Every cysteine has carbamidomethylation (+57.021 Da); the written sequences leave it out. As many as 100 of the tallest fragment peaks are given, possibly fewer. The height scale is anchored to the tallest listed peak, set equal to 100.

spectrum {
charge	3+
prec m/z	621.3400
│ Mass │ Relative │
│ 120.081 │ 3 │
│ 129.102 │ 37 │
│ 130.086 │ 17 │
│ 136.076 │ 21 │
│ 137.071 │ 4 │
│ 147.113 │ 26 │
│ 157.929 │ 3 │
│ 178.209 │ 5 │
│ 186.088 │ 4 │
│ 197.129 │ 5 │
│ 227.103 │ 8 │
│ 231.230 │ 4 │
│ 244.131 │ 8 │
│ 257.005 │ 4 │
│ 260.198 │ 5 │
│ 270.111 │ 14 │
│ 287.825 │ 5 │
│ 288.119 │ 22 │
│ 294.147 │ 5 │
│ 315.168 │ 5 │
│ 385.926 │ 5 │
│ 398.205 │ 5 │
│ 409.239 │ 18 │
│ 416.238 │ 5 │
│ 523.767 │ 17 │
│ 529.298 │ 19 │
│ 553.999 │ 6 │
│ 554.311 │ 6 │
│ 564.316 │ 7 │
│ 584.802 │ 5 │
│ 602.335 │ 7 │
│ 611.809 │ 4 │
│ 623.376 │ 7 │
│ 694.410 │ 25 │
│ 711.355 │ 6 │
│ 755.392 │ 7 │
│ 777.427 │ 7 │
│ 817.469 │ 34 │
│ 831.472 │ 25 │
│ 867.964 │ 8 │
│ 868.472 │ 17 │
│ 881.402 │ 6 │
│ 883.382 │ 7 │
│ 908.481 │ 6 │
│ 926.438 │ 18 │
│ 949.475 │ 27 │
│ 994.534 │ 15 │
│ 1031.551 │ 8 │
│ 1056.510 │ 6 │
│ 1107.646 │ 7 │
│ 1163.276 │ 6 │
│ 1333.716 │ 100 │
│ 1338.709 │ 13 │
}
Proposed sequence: KDATIPEIYHAVYTLK (prob. 0.99)
Elemental formula: C87H136N20O25
Mass error: -0.2 ppm
Backbone bonds with an ion: 11 of 15
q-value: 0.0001
Protein match: Dolichyl-diphosphooligosaccharide--protein glycosyltransferase subunit 2 (LOC113496346, A0A7E5VSK8)
Organism: Trichoplusia ni
Neutral mass: 1860.998 Da
Order taken from the database: K1-D2, T4-I5, P6-E7, Y13-T14
Fragment assignments: 129.102 is y1-H2O, 130.086 is y1-NH3, 136.076 is immonium Y, 147.113 is y1, 227.103 is b2-NH3, 244.131 is b2, 260.198 is y2, 288.119 is DAT internal, 315.168 is b3, 398.205 is b4-H2O, 416.238 is y7++, 529.298 is b5, 554.311 is y9++, 584.802 is b10++, 611.809 is b11-NH3++, 623.376 is y5, 694.410 is y6, 755.392 is b7, 831.472 is y7, 868.472 is b8, 994.534 is y8, 1031.551 is b9, 1333.716 is y11, 1338.709 is b12

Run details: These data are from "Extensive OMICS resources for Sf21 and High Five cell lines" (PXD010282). Species listed for the study: Spodoptera frugiperda and Trichoplusia ni. Digest: trypsin. Multiply charged fragments may be listed at their singly charged m/z, since the data were charge-deconvoluted.